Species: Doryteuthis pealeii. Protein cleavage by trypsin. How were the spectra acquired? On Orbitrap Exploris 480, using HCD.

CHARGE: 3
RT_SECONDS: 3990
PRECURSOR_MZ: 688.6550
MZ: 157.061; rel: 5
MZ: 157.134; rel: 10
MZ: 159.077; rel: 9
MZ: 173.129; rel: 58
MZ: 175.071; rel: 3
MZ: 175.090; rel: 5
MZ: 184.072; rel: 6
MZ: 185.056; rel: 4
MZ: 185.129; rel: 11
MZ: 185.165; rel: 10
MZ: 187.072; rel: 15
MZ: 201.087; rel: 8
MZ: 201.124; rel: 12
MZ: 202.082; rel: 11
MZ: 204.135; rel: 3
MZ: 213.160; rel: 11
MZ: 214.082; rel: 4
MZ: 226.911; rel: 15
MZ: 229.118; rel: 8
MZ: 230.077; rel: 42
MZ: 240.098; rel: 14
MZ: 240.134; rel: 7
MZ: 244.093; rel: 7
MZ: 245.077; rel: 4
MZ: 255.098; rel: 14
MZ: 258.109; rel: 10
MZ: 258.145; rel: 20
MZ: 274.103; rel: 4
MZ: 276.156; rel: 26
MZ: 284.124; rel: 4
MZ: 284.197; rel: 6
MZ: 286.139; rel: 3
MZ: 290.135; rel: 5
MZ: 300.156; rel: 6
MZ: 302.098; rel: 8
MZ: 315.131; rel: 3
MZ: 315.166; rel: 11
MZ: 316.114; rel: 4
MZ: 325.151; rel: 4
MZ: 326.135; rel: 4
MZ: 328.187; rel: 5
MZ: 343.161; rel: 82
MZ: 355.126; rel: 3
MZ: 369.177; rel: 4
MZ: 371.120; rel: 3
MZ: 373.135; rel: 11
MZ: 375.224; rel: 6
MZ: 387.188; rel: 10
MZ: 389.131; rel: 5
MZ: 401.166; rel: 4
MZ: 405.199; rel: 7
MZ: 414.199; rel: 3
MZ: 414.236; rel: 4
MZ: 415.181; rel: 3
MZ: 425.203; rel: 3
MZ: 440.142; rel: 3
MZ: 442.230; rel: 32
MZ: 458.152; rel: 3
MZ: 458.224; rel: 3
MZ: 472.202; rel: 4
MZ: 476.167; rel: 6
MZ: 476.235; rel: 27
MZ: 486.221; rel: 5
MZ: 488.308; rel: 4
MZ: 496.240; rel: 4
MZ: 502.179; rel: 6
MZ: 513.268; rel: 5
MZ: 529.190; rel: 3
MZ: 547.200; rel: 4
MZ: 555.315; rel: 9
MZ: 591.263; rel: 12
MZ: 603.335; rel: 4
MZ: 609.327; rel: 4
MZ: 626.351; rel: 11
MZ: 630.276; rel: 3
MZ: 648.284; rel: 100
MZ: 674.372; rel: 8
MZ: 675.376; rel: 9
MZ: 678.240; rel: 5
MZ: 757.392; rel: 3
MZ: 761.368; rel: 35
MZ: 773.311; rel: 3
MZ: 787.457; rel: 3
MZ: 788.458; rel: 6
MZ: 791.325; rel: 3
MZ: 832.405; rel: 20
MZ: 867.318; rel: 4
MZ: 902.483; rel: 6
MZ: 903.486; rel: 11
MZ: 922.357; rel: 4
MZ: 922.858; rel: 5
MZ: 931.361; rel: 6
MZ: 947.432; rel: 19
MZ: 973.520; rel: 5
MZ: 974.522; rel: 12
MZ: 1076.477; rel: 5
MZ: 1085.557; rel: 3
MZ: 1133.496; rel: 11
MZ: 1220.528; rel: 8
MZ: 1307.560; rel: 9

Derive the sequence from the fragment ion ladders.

Precursor at m/z 688.6550 and 3+, hence neutral mass 2062.943 Da.

Reading the y ions from the C-terminus, with water plus a proton (19.018) as the start:
y2 276.156: +257.138 = a mass that would fit E + K, or R + T
y3 405.199: +129.043 = E
y4 476.235: +71.036 = A
y5 591.263: +115.028 = D
y6 648.284: +57.021 = G
y7 761.368: +113.084 = L/I
y8 832.405: +71.037 = A
y9 947.432: +115.027 = D
y10 1076.477: +129.045 = E
y11 1133.496: +57.019 = G
y12 1220.528: +87.032 = S
y13 1307.560: +87.032 = S
Step from the last y ion to MH+: 756.39 = residues left unassigned

The b series goes from the N-terminus, and its starting value is a proton (1.007):
b2 230.077: +229.070 = a mass that would fit D + N
b3 343.161: +113.084 = L/I
b4 442.230: +99.069 = V
b5 555.315: +113.085 = L/I
b6 626.351: +71.036 = A
b7 757.392: +131.041 = M

That gives <229.070>LVLAMSSGEDALGDAE<257.138>; these steps do not settle the rest. Any L could be I.

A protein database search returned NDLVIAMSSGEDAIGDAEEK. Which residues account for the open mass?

ND accounts for the 229.070 gap (calc. 229.070).
EK accounts for the 257.138 gap (calc. 257.138).
The peptide's calculated mass is 2062.936 Da.

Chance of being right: 99%
Labelled peaks:
157.061 → int SS-18
157.134 → int IA-28
159.077 → int GE-28
175.071 → int SS
185.129 → int IA
185.165 → int LV-28
187.072 → int GE
201.087 → int AE
201.124 → int DL-28
202.082 → a2
213.160 → int LV
229.118 → int DL
230.077 → b2
244.093 → int GDA
245.077 → int ED
258.145 → y2-18
274.103 → int SGE
276.156 → y2
284.197 → int VIA
286.139 → int IGD
300.156 → int DAI
302.098 → int GED
315.166 → a3
316.114 → int EDA
325.151 → b3-18
326.135 → b3-17
328.187 → int DLV
343.161 → b3
373.135 → int GEDA
387.188 → y3-18
389.131 → int SGED
405.199 → y3
414.236 → a4
425.203 → b4-17
442.230 → b4
458.224 → y4-18
476.235 → y4
555.315 → b5
591.263 → y5
609.327 → b6-17
626.351 → b6
630.276 → y6-18
648.284 → y6
757.392 → b7
761.368 → y7
832.405 → y8
947.432 → y9
1076.477 → y10
1133.496 → y11
1220.528 → y12
1307.560 → y13